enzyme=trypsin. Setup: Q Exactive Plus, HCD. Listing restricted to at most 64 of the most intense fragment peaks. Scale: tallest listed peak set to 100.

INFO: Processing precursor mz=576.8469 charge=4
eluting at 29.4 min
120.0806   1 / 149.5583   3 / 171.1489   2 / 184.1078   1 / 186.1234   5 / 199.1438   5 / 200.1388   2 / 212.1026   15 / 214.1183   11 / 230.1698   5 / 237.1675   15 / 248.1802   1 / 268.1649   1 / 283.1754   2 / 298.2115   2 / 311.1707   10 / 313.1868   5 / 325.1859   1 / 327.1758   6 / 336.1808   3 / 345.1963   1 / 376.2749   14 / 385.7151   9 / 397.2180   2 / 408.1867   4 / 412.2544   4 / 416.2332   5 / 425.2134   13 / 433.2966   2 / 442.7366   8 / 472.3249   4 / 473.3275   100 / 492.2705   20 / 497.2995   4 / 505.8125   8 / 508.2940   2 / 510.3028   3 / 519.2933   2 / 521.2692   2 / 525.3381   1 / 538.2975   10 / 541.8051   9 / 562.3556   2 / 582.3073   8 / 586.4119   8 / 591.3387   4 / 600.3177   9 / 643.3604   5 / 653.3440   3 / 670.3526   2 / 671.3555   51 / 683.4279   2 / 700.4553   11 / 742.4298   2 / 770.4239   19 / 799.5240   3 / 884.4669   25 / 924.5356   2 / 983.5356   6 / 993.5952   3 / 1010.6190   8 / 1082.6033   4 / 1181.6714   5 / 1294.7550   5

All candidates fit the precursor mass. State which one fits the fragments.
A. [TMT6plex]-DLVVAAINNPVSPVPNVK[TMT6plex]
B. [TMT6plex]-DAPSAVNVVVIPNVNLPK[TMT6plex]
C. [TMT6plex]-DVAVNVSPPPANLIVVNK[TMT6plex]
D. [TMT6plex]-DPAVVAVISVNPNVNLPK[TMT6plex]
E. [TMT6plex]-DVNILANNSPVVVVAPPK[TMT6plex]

B, peptide [TMT6plex]-DAPSAVNVVVIPNVNLPK[TMT6plex]. Number of matched b and y ions: 2 for A, 19 for B, 2 for C, 10 for D and 4 for E.

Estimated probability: 0.99
Assignments:
- y1, 376.27
- y2, 473.33
- y2 2+, 237.17
- y3, 586.41
- y4, 700.46
- y5, 799.52
- y7, 1010.62
- y7 2+, 505.81
- y8 2+, 562.36
- b1, 345.20
- b2, 416.23
- b4, 600.32
- b5, 671.36
- b6, 770.42
- b7, 884.47
- b8, 983.54
- b9, 1082.60
- b10, 1181.67
- b11, 1294.76
- y4-NH3, 683.43
- y7-NH3, 993.60
- y7-NH3 2+, 497.30
- b4-H2O, 582.31
- b5-H2O, 653.34
- a5, 643.36
- a6, 742.43
- int. VV-CO, 171.15
- int. PN-CO, 184.11
- int. VN-CO, 186.12
- int. VV, 199.14
- int. PN, 212.10
- int. VN, 214.12
- int. VVV, 298.21
- int. PNV, 311.17
- int. VNV, 313.19
- int. IPN, 325.19
- int. VNVV, 412.25
- int. PNVN, 425.21
- int. PNVNL, 538.30
- tag ion, 230.17